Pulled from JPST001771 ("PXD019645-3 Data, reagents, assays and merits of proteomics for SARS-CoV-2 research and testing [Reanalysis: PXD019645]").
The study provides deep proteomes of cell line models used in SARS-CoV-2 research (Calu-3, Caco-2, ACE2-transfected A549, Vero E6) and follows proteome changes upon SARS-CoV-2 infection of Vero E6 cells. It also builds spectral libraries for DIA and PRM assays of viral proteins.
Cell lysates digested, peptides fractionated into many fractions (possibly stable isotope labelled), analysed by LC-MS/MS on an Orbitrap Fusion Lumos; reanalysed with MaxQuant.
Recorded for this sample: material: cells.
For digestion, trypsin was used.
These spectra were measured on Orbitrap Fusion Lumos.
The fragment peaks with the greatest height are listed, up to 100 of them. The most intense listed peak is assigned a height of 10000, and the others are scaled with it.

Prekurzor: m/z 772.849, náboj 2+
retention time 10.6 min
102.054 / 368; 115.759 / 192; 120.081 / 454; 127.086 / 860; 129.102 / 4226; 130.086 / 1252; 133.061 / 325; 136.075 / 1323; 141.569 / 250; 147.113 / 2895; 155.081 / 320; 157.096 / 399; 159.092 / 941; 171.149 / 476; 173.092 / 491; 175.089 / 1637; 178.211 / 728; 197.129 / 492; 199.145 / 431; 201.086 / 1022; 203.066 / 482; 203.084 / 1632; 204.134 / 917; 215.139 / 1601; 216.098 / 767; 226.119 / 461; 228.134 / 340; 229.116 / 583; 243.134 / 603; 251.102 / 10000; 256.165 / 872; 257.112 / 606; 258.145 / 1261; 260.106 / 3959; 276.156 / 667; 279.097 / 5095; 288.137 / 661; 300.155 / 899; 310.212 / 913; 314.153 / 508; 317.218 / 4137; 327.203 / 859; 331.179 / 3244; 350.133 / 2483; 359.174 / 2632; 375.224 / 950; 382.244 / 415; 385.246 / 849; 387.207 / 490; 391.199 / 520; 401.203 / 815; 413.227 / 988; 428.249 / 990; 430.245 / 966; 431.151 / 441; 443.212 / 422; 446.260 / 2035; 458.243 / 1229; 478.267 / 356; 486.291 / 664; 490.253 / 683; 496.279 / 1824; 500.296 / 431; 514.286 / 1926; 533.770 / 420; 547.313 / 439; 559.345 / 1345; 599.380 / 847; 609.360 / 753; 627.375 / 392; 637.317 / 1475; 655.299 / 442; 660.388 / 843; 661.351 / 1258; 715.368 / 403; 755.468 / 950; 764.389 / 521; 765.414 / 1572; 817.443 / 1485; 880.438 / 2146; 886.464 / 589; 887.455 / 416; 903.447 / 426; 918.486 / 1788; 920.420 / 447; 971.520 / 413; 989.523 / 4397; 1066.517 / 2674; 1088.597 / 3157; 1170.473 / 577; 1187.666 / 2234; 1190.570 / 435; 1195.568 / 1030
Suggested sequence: DYAEWDKFDVEK (0.99)
Mods: none
Chemical formula: C71H97N15O24
Bonds covered: 10 of 11
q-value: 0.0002
Observed mass: 1543.683 Da
Order not shown by the fragments: D1-Y2
Fragment annotation:
102.054 → imm. E
120.081 → imm. F
129.102 → y1-H2O
130.086 → y1-NH3
136.075 → imm. Y
147.113 → y1
159.092 → imm. W
251.102 → a2
258.145 → y2-H2O
276.156 → y2
279.097 → b2
350.133 → b3
375.224 → y3
391.199 → internal DKF
490.253 → y4
533.770 → y8(2+)
637.317 → y5
765.414 → y6
880.438 → y7
1066.517 → y8
1170.473 → b9
1195.568 → y9